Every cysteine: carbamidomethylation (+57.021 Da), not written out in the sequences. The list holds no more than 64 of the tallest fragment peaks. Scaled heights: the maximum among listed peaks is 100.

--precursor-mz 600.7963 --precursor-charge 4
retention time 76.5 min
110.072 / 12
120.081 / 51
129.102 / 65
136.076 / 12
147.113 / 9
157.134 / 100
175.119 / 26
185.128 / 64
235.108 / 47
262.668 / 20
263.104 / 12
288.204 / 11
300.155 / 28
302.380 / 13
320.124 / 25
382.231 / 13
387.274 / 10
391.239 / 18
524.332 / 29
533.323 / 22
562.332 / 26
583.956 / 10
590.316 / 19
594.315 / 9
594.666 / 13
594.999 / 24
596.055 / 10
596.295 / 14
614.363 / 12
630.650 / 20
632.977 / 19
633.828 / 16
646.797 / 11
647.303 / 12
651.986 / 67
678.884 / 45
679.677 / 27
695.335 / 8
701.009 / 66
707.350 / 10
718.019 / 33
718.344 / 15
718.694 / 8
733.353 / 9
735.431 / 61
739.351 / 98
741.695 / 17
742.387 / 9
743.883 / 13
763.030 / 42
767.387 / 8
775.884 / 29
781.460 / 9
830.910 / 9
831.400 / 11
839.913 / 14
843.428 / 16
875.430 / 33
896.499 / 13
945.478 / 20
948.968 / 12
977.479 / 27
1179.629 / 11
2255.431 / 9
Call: LADFGFAQHM(ox)SPWDEKHVLR (confidence 0.99)
Intensity explained: 67%
Backbone bonds with an ion: 17 of 19
Protein match: Serine/threonine-protein kinase ULK3 (ULK3, Q6PHR2)
Location: 155-174
Precursor neutral mass: 2399.156 Da
Order not shown by the fragments: P12-W13, E15-K16
Peaks accounted for:
157.134  a2
739.351  y18 3+
651.986  y16 3+
701.009  y17 3+
185.128  b2
120.081  immonium F
235.108  int(DF-CO)
763.030  y19 3+
875.430  y14 2+
524.332  y4
775.884  y12 2+
300.155  b3
977.479  y16 2+
175.119  y1
320.124  int(DFG)
262.668  y4 2+
945.478  y16-CH4SO 2+
632.977  y15 3+
590.316  y9 2+
391.239  y6 2+
633.828  y10 2+
843.428  y14-CH4SO 2+
839.913  y13 2+
596.295  prec-H2O 4+
382.231  y6-H2O 2+
896.499  y7
743.883  y12-CH4SO 2+
948.968  y15 2+
110.072  immonium H
263.104  int(DF)
1179.629  y9
288.204  y2
831.400  y13-NH3 2+
387.274  y3
583.956  y14 3+
707.350  y11 2+
830.910  y13-H2O 2+
781.460  y6

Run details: The sample was sourced from Homo sapiens. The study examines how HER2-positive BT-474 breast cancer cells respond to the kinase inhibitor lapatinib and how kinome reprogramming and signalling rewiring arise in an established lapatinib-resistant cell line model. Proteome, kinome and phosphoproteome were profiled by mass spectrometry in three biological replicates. Sample conditions: material: cultured breast cancer cells. Digestion enzyme: trypsin. Spectra were acquired by HCD fragmentation.